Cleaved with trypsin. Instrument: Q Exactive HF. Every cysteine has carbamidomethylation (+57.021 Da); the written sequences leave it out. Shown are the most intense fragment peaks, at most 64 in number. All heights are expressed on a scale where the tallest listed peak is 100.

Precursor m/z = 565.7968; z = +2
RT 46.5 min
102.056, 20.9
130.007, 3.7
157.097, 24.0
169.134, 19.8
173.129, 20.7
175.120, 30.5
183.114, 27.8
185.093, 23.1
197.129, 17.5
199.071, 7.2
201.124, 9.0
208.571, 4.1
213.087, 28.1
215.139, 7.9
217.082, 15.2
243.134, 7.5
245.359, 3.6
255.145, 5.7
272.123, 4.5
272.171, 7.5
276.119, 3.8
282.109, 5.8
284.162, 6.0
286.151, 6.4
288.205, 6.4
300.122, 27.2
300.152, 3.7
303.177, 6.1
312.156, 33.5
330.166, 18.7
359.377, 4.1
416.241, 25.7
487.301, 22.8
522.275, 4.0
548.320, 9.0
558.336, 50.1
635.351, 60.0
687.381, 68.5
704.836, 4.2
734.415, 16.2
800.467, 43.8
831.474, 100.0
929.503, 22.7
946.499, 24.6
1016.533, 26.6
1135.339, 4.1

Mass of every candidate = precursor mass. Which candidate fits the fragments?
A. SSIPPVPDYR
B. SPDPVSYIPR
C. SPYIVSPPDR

The answer is B. Matched b and y ions by option: 2 for A, 11 for B and 5 for C.

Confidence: 99%
Matched peaks:
175.120  y1
272.171  y2
548.320  y4
635.351  y5
734.415  y6
831.474  y7
416.241  y7^2+
946.499  y8
522.275  y9^2+
185.093  b2
300.122  b3
255.145  y2-NH3
282.109  b3-H2O
157.097  a2
272.123  a3
169.134  int(PV-CO)
197.129  int(PV)
213.087  int(PD)
284.162  int(PVS)
312.156  int(DPV)
Further peaks fit a co-eluting peptide: LSELEAALQR (2+, m/z 565.32): b2 201.124, y2 303.177, b3 330.166, y4 487.301, y5 558.336, y6 687.381, y7 800.467, y8 929.503, y9 1016.533